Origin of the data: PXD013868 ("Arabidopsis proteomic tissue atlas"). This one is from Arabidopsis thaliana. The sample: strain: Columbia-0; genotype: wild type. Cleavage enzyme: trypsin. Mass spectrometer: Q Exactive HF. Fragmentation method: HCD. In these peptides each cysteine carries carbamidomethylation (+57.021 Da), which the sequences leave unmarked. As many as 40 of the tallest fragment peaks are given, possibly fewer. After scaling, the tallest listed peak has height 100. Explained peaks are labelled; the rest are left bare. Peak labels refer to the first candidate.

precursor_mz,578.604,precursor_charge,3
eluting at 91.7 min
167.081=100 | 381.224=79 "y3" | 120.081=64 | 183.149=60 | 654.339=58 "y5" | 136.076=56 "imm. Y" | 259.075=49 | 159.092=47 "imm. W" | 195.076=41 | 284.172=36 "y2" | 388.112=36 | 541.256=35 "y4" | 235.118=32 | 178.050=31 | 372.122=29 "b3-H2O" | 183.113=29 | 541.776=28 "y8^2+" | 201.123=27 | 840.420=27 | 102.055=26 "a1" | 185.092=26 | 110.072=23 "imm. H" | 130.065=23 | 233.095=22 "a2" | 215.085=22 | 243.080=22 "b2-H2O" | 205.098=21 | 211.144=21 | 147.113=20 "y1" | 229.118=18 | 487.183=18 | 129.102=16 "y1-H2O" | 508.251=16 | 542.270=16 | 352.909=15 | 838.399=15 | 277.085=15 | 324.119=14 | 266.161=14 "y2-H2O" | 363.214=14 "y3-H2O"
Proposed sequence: EMEVYPIW[+31.9898]LCPHK
Confidence: 35%
Other possibilities: anything else (65%)